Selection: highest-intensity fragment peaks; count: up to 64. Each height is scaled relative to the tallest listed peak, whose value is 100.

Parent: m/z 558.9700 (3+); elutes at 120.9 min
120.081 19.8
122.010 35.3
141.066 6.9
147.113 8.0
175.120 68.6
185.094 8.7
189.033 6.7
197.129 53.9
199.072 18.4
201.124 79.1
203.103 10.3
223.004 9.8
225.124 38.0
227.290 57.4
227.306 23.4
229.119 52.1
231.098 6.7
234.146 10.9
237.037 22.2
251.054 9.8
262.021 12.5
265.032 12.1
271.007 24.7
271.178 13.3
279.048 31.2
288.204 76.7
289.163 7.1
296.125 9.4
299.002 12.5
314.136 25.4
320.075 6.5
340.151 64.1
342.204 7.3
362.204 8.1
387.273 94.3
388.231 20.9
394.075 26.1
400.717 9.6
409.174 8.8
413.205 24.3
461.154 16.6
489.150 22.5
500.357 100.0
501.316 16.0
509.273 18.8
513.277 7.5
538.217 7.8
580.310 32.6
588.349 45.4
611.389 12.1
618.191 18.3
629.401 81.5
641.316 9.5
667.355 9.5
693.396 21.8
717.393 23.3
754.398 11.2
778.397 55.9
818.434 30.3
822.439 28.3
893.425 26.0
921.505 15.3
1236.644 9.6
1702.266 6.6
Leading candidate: DLLPSEVVEIAFQSK
Probability: 99%
Competing matches: n/a
PTMs: none
Formula: C76H123N17O25
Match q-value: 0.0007
Peak identities: immonium F at 120.081, y1 at 147.113, a2 at 201.124, b2 at 229.119, y2 at 234.146, b3 at 342.204, y3 at 362.204, y4 at 509.273, y5 at 580.310, y12^2 at 667.355, y6 at 693.396, b7 at 754.398, y7 at 822.439, y8 at 921.505, y11 at 1236.644

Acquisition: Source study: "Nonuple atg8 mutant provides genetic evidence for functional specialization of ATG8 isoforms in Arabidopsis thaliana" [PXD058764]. The sample was obtained from Arabidopsis thaliana. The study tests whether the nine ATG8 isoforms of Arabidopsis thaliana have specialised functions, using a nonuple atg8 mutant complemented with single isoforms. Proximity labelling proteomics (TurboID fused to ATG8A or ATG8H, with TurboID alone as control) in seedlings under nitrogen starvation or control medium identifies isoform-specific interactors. Experimental condition: strain: Col-0; material: seedlings, 7-day-old; extract: streptavidin pull-down of biotinylated proteins, on-bead trypsin digest. Digestion of the proteins employed trypsin. Mass spectrometer: Orbitrap Exploris 480. Fragmentation method: HCD.